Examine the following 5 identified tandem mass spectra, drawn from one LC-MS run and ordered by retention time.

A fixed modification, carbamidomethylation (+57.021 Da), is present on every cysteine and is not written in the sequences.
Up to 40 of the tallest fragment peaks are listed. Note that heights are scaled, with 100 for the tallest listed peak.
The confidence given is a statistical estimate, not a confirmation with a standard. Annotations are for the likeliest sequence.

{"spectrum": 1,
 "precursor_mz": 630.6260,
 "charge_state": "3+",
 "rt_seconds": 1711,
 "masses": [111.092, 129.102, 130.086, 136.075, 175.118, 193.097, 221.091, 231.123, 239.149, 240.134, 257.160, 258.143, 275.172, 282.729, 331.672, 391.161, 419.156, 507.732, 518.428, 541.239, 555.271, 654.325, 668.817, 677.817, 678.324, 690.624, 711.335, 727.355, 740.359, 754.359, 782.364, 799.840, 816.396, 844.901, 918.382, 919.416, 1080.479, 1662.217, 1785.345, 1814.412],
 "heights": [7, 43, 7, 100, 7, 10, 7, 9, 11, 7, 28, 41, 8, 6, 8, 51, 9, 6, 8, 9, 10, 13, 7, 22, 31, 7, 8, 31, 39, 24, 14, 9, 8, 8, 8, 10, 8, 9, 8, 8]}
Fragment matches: 275.172 = y2 +QK, 711.335 = y6, 782.364 = y7 +A, 919.416 = y8 +H, 677.817 = y12++, 727.355 = y13++ +V, 129.102 = y1-H2O, 130.086 = y1-NH3, 257.160 = y2-H2O, 258.143 = y2-NH3, 668.817 = y12-H2O++, 419.156 = b4-H2O, 799.840 = b15-NH3++, 136.075 = imm Y, 678.324 = y12++ iso1
Candidate peptides:
1) ESGYVSGYKHAGTYDQK | 90%

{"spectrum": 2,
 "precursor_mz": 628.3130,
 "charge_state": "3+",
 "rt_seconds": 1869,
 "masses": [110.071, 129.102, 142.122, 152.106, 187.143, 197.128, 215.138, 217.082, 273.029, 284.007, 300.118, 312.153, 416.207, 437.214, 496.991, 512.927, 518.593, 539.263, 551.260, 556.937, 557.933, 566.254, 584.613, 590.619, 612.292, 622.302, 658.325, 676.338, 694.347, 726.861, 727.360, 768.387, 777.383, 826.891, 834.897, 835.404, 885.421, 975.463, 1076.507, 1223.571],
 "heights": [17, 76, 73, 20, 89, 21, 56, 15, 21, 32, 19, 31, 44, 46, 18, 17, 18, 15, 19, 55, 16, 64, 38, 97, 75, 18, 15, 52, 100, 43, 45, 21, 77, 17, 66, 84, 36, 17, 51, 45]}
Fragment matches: 437.214 = y3 +RFD, 566.254 = y4 +E, 694.347 = y5 +K, 416.207 = y6++ +H, 975.463 = y8 +GS, 1076.507 = y9 +T, 1223.571 = y10 +F, 612.292 = y10++, 676.338 = y11++ +K, 726.861 = y12++ +T, 777.383 = y13++ +T, 518.593 = y13+++, 834.897 = y14++ +D, 556.937 = y14+++, 885.421 = y15++ +T, 590.619 = y15+++, 215.138 = b2 +LT, 768.387 = y13-H2O++, 197.128 = b2-H2O, 312.153 = b3-H2O, 187.143 = a2, 622.302 = parent-H2O+++, 217.082 = int. TD, 110.071 = imm H, 727.360 = y12++ iso1, 835.404 = y14++ iso1
Candidate peptides:
1) LTDTTKFTGSHKERFD | 99%

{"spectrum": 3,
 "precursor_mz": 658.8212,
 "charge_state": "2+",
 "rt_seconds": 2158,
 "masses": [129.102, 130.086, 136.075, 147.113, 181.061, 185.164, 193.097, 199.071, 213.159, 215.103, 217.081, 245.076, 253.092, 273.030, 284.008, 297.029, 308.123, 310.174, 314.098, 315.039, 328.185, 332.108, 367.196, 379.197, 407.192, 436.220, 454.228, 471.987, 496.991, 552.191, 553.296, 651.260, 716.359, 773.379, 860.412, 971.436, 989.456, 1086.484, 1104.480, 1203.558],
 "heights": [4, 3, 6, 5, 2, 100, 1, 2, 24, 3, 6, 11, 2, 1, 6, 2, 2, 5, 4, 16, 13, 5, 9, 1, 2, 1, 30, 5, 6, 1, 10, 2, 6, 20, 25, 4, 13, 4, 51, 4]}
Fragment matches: 147.113 = y1 +K, 310.174 = y2 +Y, 367.196 = y3 +G, 454.228 = y4 +S, 553.296 = y5 +V, 716.359 = y6 +Y, 773.379 = y7 +G, 860.412 = y8 +S, 989.456 = y9 +E, 1104.480 = y10 +D, 1203.558 = y11 +V, 213.159 = b2 +LV, 328.185 = b3 +D, 129.102 = y1-H2O, 130.086 = y1-NH3, 436.220 = y4-H2O, 971.436 = y9-H2O, 185.164 = a2, 199.071 = int. ES-H2O, 215.103 = int. VD, 217.081 = int. ES, 245.076 = int. DE, 308.123 = int. SGY, 314.098 = int. DES-H2O, 332.108 = int. DES, 407.192 = int. SGYV, 136.075 = imm Y
Candidate peptides:
1) LVDESGYVSGYK | 99%

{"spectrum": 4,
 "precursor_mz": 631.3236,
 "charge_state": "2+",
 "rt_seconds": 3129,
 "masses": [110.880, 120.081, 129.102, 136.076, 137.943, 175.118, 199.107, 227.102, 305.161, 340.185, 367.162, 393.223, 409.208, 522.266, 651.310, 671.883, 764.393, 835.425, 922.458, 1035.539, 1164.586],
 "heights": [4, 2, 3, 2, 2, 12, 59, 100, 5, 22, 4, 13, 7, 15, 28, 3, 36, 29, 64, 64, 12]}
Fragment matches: 175.118 = y1 +R, 393.223 = y3 +AF, 522.266 = y4 +E, 651.310 = y5 +E, 764.393 = y6 +L, 835.425 = y7 +A, 922.458 = y8 +S, 1035.539 = y9 +L, 1164.586 = y10 +E, 227.102 = b2 +PE, 340.185 = b3 +L, 305.161 = y2-NH3, 409.208 = b4-H2O, 199.107 = a2, 120.081 = imm F
Candidate peptides:
1) PELSALEEAFR | 99%

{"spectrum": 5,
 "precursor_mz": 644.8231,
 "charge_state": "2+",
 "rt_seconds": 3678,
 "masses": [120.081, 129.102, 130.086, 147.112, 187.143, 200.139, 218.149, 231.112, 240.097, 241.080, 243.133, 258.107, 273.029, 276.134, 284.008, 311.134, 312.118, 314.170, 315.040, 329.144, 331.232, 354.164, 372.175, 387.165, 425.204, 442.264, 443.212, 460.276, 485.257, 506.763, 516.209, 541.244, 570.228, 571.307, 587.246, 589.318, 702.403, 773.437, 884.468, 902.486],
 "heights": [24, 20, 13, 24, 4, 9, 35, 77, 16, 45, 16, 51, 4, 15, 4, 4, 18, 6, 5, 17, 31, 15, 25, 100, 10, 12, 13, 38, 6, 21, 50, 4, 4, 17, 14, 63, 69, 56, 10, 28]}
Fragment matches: 147.112 = y1 +K, 218.149 = y2 +A, 331.232 = y3 +L, 460.276 = y4 +E, 589.318 = y5 +E, 702.403 = y6 +L, 773.437 = y7 +A, 902.486 = y8 +E, 387.165 = b3 +[Gln->pyro-Glu]-QFQ, 516.209 = b4 +E, 587.246 = b5 +A, 129.102 = y1-H2O, 130.086 = y1-NH3, 200.139 = y2-H2O, 442.264 = y4-H2O, 571.307 = y5-H2O, 884.468 = y8-H2O, 506.763 = y9-H2O++, 231.112 = a2, 240.097 = int. QE-H2O, 243.133 = int. LE, 258.107 = int. QE, 276.134 = int. FQ, 311.134 = int. QEA-H2O, 314.170 = int. EAL, 329.144 = int. QEA, 354.164 = int. LEE-H2O, 372.175 = int. LEE, 443.212 = int. EALE, 485.257 = int. LEEL, 120.081 = imm F
Candidate peptides:
1) [Gln->pyro-Glu]-QFQEALEELAK | 99%

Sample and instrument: This sample is of Homo sapiens origin. Frag. method: HCD.